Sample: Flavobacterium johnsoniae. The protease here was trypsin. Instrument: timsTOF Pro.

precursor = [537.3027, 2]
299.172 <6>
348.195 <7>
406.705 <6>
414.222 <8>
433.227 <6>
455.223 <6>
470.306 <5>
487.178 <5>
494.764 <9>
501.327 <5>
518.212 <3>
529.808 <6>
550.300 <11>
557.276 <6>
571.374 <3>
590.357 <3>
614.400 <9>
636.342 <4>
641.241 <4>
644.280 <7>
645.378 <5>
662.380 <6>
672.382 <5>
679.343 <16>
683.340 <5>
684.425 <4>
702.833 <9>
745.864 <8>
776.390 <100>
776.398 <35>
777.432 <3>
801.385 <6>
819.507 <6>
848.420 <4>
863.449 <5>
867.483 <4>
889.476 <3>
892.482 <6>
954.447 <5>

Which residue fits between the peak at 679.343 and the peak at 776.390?
They sit 97.047 apart, and that matches proline (P) (residue mass 97.053).

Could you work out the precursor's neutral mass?
It comes to 1072.591 Da, via (m/z − 1.00728) × 2.

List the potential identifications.
IALPEIDFR
Assignment confidence: confident

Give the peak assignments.
550.300 y4, 679.343 y5, 776.390 y6, 889.476 y7

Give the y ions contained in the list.
y4, y5, y6 and y7.

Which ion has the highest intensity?
The ion observed at m/z 776.390 is y6. It represents the last 6 residues (PEIDFR), charge 1+.

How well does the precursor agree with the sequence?
The computed m/z is 537.3031; the error is therefore -0.8 ppm.